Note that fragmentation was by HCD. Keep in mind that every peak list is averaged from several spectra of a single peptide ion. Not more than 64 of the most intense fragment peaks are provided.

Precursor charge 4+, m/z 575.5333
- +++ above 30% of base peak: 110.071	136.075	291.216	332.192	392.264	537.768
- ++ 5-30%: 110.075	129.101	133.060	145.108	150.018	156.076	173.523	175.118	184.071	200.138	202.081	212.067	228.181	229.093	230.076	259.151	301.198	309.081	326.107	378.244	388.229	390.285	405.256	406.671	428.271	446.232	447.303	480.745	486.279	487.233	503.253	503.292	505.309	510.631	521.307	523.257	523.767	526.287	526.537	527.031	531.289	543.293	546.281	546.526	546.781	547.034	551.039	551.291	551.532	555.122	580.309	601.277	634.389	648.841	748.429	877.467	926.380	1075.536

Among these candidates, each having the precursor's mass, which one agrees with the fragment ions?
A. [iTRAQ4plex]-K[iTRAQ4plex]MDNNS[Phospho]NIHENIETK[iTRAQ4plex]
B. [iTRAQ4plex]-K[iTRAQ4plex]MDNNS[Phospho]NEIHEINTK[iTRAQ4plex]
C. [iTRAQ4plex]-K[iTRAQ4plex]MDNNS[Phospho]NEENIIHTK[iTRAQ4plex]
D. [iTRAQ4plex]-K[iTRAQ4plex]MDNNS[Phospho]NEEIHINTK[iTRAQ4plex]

Answer: A
Matched b and y ion counts: 8 for A, 5 for B, 5 for C and 4 for D.

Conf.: high, 99%
Explained peaks:
immonium H: 110.071
whole tag: 145.108
y1: 291.216
b3++: 332.192
y2: 392.264
b5++: 446.232
b6-H3PO4++: 480.745
y3-H2O: 503.292
y3: 521.307
b7-H3PO4++: 537.768
parent-H3PO4++++: 551.039
parent-H3PO4++++ M+1: 551.291
parent-H3PO4++++ M+2: 551.532
y4: 634.389
y5: 748.429
y6: 877.467